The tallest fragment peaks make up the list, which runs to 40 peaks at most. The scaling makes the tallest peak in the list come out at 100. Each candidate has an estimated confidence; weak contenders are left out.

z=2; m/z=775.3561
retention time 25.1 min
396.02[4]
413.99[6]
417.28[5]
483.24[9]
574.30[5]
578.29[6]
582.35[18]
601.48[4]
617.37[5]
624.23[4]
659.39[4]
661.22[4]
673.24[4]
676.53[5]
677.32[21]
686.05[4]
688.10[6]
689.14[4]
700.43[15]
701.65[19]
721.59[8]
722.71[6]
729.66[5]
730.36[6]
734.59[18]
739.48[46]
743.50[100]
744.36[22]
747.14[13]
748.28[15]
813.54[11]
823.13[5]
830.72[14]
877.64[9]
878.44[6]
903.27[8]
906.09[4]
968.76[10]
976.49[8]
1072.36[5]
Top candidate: [Formyl]-EQQC[Carbamidomethyl]VIM[Oxidation]AENRK (very low, 35%)
Peaks accounted for: 396.02 is b3-18 | 413.99 is b3 | 417.28 is y3 | 574.30 is b4 | 617.37 is y5 | 673.24 is b5 | 877.64 is y7 | 976.49 is y8

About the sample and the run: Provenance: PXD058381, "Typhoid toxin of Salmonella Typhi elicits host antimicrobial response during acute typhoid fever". The sample was obtained from Homo sapiens. The proteins had been digested by trypsin. Tandem mass spectra were obtained on LTQ Orbitrap Elite by means of CID fragmentation. Fragment m/z values are accurate only to about 0.5.